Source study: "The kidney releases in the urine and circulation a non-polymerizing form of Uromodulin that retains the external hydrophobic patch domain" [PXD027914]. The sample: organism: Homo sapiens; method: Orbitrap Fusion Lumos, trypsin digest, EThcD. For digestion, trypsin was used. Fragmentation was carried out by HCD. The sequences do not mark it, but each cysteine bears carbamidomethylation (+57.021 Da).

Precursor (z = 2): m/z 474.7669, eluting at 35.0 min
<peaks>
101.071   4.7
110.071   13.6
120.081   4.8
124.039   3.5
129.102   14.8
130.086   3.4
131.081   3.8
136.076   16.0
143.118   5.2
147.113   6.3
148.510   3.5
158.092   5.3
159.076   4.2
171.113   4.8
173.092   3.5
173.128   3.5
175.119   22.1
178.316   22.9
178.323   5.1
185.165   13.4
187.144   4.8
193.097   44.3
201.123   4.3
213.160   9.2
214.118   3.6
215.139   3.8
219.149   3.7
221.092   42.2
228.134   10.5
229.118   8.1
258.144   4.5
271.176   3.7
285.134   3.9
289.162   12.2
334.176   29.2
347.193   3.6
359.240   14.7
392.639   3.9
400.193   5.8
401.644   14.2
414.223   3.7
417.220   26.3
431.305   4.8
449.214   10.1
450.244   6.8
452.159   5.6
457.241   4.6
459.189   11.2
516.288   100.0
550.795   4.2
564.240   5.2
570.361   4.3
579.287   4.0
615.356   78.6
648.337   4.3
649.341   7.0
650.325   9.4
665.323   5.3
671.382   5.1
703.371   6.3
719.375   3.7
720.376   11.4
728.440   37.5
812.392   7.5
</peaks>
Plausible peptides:
  GYLVVQGGR (prob. 99%)
Chemical formula: C42H69N13O12
Share of listed intensity explained: 60%
Bonds covered: 6 of 8
Specificity: one end was not made by the enzyme
Residues whose order the peaks leave open: G1-Y2
What each peak is:
101.071	imm Q
136.076	imm Y
158.092	y1-NH3+
175.119	y1+
185.165	int LV-CO
193.097	a2+
213.160	int LV
221.092	b2+
228.134	int VQ
289.162	y3+
334.176	b3+
400.193	y4-NH3+
417.220	y4+
516.288	y5+
615.356	y6+
728.440	y7+